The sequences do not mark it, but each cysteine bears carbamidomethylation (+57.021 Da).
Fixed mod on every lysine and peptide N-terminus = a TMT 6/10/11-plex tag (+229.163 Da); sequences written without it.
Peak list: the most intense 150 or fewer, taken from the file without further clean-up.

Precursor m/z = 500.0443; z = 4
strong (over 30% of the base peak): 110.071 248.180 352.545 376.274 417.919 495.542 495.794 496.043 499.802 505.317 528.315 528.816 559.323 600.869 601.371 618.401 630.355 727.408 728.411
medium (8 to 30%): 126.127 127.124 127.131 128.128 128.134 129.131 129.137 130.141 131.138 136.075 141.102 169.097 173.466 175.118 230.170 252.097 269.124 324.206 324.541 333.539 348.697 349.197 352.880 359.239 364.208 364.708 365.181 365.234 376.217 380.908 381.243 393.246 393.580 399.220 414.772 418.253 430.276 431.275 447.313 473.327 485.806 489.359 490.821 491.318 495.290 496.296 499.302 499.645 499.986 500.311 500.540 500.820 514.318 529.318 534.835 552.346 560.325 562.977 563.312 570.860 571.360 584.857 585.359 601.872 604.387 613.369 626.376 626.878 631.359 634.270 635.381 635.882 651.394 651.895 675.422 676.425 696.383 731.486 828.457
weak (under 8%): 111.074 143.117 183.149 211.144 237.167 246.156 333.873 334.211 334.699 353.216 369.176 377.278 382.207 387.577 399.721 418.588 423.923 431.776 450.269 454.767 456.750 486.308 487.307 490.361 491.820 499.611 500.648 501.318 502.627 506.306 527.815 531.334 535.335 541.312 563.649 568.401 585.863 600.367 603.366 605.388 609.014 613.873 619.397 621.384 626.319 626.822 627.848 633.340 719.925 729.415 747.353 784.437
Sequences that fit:
1. VTEHTPLKVEVMR - very strong, 99%
PTMs: only the fixed ones | Formula: C83[13C]8H155N21[15N]2O24S | Intensity explained: 33% | Bond coverage: 8 of 12 | Source protein: DNA mismatch repair protein HSM3 N-terminal domain-containing protein (CTHT_0032000, G0S4X4) | Residues: 321-333 | Precursor neutral mass: 1996.148 Da
Annotation: y8 2+ (600.87) | b3 (559.32) | imm. H (110.07) | y8 2+ M+1 (601.37) | precursor-H2O 4+ (495.54) | y6 2+ (495.79) | y1 (175.12) | cleaved tag (230.17) | b4 2+ (348.70) | y8 2+ M+2 (601.87) | tag reporter (127.12) | b3 M+1 (560.33) | tag reporter (128.13) | tag reporter (127.13) | tag reporter (128.13) | tag reporter (129.14) | tag reporter (126.13) | tag reporter (131.14) | tag reporter (129.13) | y9 2+ (651.39) | b5 2+ (399.22) | tag reporter (130.14) | y9 2+ M+1 (651.90) | b4 (696.38) | y7 2+ (552.35) | y6 2+ M+1 (496.30) | b7-H2O 2+ (495.29) | b4 2+ M+1 (349.20) | a3 (531.33) | b3-H2O (541.31) | imm. H M+1 (111.07) | y11 2+ (784.44) | b5 2+ M+1 (399.72) | internal-PLK (568.40) | y10 2+ (719.93) | y5 (633.34)

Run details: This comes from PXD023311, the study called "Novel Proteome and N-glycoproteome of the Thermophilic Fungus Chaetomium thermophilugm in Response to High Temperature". organism=Thermochaetoides thermophila. The sample: strain: CGMCC 3.17990; material: mycelium; medium: CCM medium; time: 3 days growth; temperature: 30, 50 and 55 °C mixed in one TMT set; fraction: 11. The proteins underwent trypsin digestion. Instrument = Q Exactive Plus; fragmentation = HCD.